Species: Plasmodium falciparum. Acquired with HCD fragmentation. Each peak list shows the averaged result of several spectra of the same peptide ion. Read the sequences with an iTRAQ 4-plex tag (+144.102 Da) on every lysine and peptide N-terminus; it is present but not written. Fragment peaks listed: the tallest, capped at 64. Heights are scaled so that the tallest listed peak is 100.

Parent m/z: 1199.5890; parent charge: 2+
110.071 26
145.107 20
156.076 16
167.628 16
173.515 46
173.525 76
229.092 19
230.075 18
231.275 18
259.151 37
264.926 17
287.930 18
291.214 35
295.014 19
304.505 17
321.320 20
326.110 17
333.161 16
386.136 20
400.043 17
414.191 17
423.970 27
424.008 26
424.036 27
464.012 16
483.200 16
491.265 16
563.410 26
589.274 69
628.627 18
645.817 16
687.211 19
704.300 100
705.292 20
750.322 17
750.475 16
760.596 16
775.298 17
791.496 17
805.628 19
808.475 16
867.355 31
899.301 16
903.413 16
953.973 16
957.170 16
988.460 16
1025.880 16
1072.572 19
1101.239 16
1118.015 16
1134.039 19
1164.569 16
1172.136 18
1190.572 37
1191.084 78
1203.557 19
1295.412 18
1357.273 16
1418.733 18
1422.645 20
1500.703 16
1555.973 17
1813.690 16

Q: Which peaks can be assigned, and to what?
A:
tag ion: 145.107
b1: 259.151
y1: 291.214
y2: 563.410
b4: 589.274
b5: 704.300
b5 13C: 705.292
y4: 791.496
b6: 867.355
y14-H2O²⁺: 953.973
p-H2O²⁺: 1190.572
p-NH3²⁺: 1191.084
y10: 1418.733

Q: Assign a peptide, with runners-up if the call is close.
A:
* NTNDDYIGNNNNNNNKK - 99%

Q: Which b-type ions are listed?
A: b1, b4, b5 and b6.

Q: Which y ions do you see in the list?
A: y1, y2, y4 and y10.

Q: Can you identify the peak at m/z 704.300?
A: At m/z 704.300: b5, corresponding to the first 5 residues (NTNDD), charge 1+.